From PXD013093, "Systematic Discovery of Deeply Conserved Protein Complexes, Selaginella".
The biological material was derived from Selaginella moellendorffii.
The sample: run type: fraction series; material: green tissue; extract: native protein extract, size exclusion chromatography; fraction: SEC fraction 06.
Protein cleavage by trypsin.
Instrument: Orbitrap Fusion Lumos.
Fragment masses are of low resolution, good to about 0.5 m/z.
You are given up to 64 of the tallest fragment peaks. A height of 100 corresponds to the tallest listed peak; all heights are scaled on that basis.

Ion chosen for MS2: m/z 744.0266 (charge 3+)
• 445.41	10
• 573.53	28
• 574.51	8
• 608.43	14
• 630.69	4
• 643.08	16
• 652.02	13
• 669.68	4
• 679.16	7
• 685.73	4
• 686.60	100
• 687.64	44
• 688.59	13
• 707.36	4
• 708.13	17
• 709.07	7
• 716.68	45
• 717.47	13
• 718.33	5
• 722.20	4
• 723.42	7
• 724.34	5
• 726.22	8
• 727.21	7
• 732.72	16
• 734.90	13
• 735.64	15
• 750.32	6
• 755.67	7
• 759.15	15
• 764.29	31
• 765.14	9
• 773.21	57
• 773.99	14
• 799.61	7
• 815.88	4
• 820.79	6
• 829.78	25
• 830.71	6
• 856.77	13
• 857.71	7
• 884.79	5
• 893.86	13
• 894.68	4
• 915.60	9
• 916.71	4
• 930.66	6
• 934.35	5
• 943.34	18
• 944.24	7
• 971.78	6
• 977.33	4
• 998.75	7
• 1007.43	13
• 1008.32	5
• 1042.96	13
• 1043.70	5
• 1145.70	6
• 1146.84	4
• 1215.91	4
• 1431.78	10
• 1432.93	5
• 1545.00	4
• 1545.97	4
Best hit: DATEVTHEDFNDGIIQVQAK (99%)
Modifications: none | Chemical formula: C95H148N26O36 | Cleavages seen: 10 of 19 | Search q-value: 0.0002 | Residues whose order the peaks leave open: D1-F10
Assignments:
445.41: y4+
573.53: y5+
574.51: y5+ isotope
686.60: y6+
687.64: y6+ isotope
716.68: b13++
773.21: b14++
799.61: y7+
829.78: b15++
856.77: y8+
857.71: y8+ isotope
893.86: b16++
943.34: b17++
971.78: y9+
1007.43: b18++
1042.96: b19++
1145.70: b10+
1146.84: b10+ isotope
1431.78: b13+
1432.93: b13+ isotope